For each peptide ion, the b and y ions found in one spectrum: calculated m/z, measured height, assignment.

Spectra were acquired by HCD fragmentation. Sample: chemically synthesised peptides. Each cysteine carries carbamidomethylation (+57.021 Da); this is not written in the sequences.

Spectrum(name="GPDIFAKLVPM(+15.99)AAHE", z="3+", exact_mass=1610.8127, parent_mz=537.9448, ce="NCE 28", ms2={148.060: (29, "y1+"), 155.081: (132, "b2+"), 270.108: (449, "b3+"), 285.119: (113, "y2+"), 336.145: (681, "y6++"), 356.156: (29, "y3+"), 365.200: (14, "b7++"), 383.193: (106, "b4+"), 385.679: (26, "y7++"), 421.742: (51, "b8++"), 427.194: (63, "y4+"), 442.221: (4, "y8++"), 471.276: (35, "b9++"), 506.268: (100, "y9++"), 519.803: (4, "b10++"), 530.261: (31, "b5+"), 541.787: (178, "y10++"), 574.229: (52, "y5+"), 601.298: (43, "b6+"), 615.321: (543, "y11++"), 628.839: (5, "b12++"), 671.282: (999, "y6+"), 671.863: (181, "y12++"), 729.376: (392, "y13++"), 729.393: (392, "b7+"), 770.350: (98, "y7+"), 777.903: (5, "y14++"), 842.477: (256, "b8+"), 883.434: (85, "y8+"), 941.545: (127, "b9+"), 1011.529: (16, "y9+"), 1082.566: (7, "y10+")})

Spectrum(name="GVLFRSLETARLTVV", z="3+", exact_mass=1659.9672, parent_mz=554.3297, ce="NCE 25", ms2={118.086: (222, "y1+"), 157.097: (123, "b2+"), 217.155: (58, "y2+"), 270.181: (36, "b3+"), 380.240: (10, "y7++"), 387.237: (11, "b7++"), 451.758: (18, "b8++"), 587.388: (18, "y5+"), 615.851: (25, "b11++"), 622.870: (29, "y11++"), 658.425: (39, "y6+"), 660.383: (16, "b6+"), 672.393: (35, "b12++"), 696.404: (385, "y12++"), 722.917: (321, "b13++"), 752.946: (999, "y13++"), 759.472: (105, "y7+"), 772.451: (900, "b14++"), 773.467: (180, "b7+"), 888.515: (45, "y8+"), 902.509: (26, "b8+")})

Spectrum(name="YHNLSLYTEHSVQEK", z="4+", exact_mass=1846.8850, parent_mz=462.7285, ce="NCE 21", ms2={147.113: (14, "y1+"), 243.129: (8, "y6+++"), 264.632: (10, "b4++"), 276.155: (9, "y2+"), 286.143: (6, "y7+++"), 301.130: (44, "b2+"), 308.148: (126, "b5++"), 319.826: (4, "y8+++"), 364.190: (29, "y6++"), 364.690: (34, "b6++"), 374.180: (107, "y9+++"), 404.214: (12, "y3+"), 411.875: (49, "y10+++"), 415.172: (67, "b3+"), 420.200: (7, "b10+++"), 428.712: (30, "y7++"), 440.886: (6, "y11+++"), 446.222: (7, "b7++"), 479.235: (337, "y8++"), 503.282: (6, "y4+"), 528.257: (109, "b4+"), 560.767: (999, "y9++"), 561.267: (621, "b9++"), 562.281: (63, "y14+++"), 590.314: (28, "y5+"), 615.289: (205, "b5+"), 617.309: (479, "y10++"), 660.825: (83, "y11++"), 727.373: (25, "y6+"), 728.373: (76, "b6+"), 856.416: (14, "y7+"), 891.436: (2, "b7+"), 957.464: (12, "y8+")})

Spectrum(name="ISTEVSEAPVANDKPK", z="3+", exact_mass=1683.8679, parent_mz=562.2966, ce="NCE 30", ms2={147.113: (174, "y1+"), 201.123: (470, "b2+"), 244.166: (251, "y2+"), 336.687: (75, "y6++"), 372.261: (139, "y3+"), 431.214: (74, "b4+"), 434.748: (712, "y8++"), 470.267: (195, "y9++"), 487.287: (66, "y4+"), 530.282: (112, "b5+"), 534.788: (44, "y10++"), 578.304: (395, "y11++"), 601.330: (234, "y5+"), 627.838: (430, "y12++"), 672.367: (552, "y6+"), 692.359: (202, "y13++"), 742.883: (396, "y14++"), 746.357: (78, "b7+"), 771.436: (158, "y7+"), 786.399: (693, "y15++"), 817.394: (84, "b8+"), 868.489: (999, "y8+"), 939.526: (218, "y9+"), 1068.568: (105, "y10+"), 1155.600: (231, "y11+"), 1254.669: (57, "y12+")})